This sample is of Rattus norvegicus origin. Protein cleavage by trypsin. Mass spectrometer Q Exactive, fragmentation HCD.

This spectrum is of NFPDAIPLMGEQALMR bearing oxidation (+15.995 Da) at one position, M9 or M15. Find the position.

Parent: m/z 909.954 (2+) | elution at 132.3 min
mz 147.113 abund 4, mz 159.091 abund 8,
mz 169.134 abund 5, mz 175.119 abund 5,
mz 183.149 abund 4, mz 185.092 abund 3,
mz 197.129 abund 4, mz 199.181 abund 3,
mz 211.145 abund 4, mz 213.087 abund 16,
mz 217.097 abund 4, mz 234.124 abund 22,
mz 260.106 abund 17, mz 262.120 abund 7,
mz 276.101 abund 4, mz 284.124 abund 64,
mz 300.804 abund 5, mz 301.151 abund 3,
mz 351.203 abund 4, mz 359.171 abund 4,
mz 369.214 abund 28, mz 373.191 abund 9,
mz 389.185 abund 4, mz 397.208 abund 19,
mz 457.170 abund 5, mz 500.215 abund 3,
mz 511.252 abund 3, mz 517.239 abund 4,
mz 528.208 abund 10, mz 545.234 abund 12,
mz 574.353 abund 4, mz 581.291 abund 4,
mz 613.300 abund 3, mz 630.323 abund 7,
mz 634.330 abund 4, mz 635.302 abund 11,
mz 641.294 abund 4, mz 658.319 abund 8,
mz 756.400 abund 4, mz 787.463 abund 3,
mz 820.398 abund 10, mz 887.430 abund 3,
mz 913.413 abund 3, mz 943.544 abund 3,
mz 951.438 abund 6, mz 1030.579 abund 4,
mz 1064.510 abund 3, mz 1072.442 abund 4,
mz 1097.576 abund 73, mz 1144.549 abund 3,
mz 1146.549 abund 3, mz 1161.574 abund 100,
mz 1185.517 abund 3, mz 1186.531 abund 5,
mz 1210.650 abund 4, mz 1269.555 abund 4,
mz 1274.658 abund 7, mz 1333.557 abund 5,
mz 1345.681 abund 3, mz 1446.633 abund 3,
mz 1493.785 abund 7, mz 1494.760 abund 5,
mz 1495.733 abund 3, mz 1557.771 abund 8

Site assignment: M15 (NFPDAIPLMGEQALM[+15.9949]R). The assignment to M15 agrees with y5+ at 634.330 and y7+ at 820.398, while the assignment to M9 does not.

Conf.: fairly high
What each peak is: 175.119 = y1+ | 234.124 = a2+ | 262.120 = b2+ | 284.124 = internal PDA | 359.171 = b3+ | 397.208 = internal PDAI | 457.170 = b4-NH3+ | 517.239 = a5+ | 528.208 = b5-NH3+ | 545.234 = b5+ | 581.291 = y10++ | 630.323 = a6+ | 634.330 = y5+ | 641.294 = b6-NH3+ | 658.319 = b6+ | 756.400 = y7-CH4SO+ | 820.398 = y7+ | 951.438 = y8+ | 1097.576 = y10-CH4SO+ | 1144.549 = y10-NH3+ | 1161.574 = y10+ | 1274.658 = y11+ | 1493.785 = y14-CH4SO+ | 1557.771 = y14+
Probable co-eluting peptide: M[+15.9949]QLIMLC[+57.0215]YNPDFEK/2 at m/z 909.41, with 147.113 = y1+ | 276.101 = b2+ | 389.185 = b3+ | 635.302 = y5+ | 1072.442 = y8+ | 1185.517 = y9+